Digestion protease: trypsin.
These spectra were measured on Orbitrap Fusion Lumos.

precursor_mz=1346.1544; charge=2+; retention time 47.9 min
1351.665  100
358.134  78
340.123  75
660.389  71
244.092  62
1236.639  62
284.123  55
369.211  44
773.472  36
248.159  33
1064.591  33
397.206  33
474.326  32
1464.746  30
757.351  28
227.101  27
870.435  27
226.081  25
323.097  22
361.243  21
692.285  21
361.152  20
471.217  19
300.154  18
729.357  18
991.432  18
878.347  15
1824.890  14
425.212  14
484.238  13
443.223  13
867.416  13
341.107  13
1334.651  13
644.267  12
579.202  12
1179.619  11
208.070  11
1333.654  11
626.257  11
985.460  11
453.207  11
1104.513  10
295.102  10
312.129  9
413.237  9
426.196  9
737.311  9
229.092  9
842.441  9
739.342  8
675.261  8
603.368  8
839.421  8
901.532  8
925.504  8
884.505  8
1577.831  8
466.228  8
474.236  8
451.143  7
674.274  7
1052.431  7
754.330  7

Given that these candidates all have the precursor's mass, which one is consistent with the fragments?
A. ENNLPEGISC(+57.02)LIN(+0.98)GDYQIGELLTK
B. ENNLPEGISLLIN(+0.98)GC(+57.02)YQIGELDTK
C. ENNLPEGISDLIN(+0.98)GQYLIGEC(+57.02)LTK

Chosen: A (ENNLPEGISC(+57.02)LIN(+0.98)GDYQIGELLTK). Series b and y, matched ions: 19 for A, 7 for B and 8 for C.

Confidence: 0.99
Ion assignments: 226.081 b2-H2O | 227.101 int PE | 229.092 int NN | 244.092 b2 | 248.159 y2 | 284.123 int PEG | 300.154 int EGI | 340.123 b3-H2O | 341.107 b3-NH3 | 358.134 b3 | 361.152 int ISC(+57.02) | 361.243 y3 | 397.206 int LPEG | 413.237 int IGEL | 443.223 a4 | 451.143 int N(+0.98)GDY | 453.207 b4-H2O | 471.217 b4 | 474.236 int ISC(+57.02)L | 474.326 y4 | 484.238 int PEGIS | 603.368 y5 | 644.267 int PEGISC(+57.02) | 660.389 y6 | 737.311 b7-NH3 | 754.330 b7 | 773.472 y7 | 839.421 a8 | 867.416 b8 | 884.505 y8-NH3 | 901.532 y8 | 1064.591 y9 | 1179.619 y10 | 1236.639 y11 | 1333.654 y12-H2O | 1334.651 y12-NH3 | 1351.665 y12 | 1464.746 y13 | 1577.831 y14 | 1824.890 y16